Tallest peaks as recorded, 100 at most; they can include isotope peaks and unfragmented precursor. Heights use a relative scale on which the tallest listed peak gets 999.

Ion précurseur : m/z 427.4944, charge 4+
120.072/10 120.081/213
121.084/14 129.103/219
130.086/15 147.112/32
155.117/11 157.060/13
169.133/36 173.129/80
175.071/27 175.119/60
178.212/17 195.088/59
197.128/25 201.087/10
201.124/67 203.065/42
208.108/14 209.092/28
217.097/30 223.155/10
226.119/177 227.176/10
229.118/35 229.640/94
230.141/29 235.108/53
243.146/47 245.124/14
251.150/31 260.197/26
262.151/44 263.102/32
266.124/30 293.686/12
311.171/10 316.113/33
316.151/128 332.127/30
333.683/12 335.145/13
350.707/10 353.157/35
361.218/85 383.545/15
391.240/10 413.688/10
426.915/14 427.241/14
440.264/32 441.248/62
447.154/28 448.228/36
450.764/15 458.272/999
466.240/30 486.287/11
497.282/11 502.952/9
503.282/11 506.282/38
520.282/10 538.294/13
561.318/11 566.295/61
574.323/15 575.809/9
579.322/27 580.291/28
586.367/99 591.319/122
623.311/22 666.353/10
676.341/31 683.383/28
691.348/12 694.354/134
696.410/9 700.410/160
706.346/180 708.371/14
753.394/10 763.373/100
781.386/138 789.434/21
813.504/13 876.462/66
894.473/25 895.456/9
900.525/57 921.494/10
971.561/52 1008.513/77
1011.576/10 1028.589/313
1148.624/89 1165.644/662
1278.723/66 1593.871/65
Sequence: LSDLIHGASINKPVSR, probability 0.99
Mods: none | Molecular formula: C74H127N23O23 | Matched intensity: 64% | Cleavages seen: 15 of 15 | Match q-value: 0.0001 | Stretches of unproven order: none
Assignments:
m/z 169.133: internal PV-CO
m/z 173.129: a2
m/z 175.071: internal SD-CO
m/z 175.119: y1
m/z 195.088: internal HG
m/z 197.128: internal PV
m/z 201.124: b2
m/z 203.065: internal SD
m/z 223.155: internal IH-CO
m/z 227.176: internal LI
m/z 229.118: internal DL
m/z 229.640: y4++
m/z 230.141: y4++ isotope
m/z 243.146: internal NK
m/z 245.124: y2-NH3
m/z 251.150: internal IH
m/z 262.151: y2
m/z 266.124: internal HGA
m/z 293.686: y5++
m/z 316.151: b3
m/z 350.707: y6++
m/z 353.157: internal HGAS
m/z 361.218: y3
m/z 440.264: y4-H2O
m/z 441.248: y4-NH3
m/z 450.764: y8++
m/z 458.272: y4
m/z 486.287: y9++
m/z 502.952: y14+++
m/z 503.282: y14+++ isotope
m/z 506.282: y10-NH3++
m/z 574.323: y11-H2O++
m/z 586.367: y5
m/z 683.383: y6-NH3
m/z 696.410: y13++
m/z 700.410: y6
m/z 789.434: b8-H2O
m/z 876.462: b9-H2O
m/z 894.473: b9
m/z 900.525: y8
m/z 971.561: y9
m/z 1028.589: y10
m/z 1148.624: y11-NH3
m/z 1165.644: y11
m/z 1278.723: y12
m/z 1593.871: y15

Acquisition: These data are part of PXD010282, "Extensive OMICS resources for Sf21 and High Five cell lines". Species in the dataset: Spodoptera frugiperda and Trichoplusia ni. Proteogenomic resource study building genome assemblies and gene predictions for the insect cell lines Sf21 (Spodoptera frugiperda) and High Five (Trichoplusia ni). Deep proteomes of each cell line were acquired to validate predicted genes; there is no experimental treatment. The sample: strain: High Five; material: cells; extract: tryptic peptides, high pH reversed-phase prefractionated; method: MaxQuant Andromeda peak list, HCD FTMS. The peptides come from proteins digested with trypsin. Fragment peaks have been charge-reduced to 1+ wherever their charge could be determined.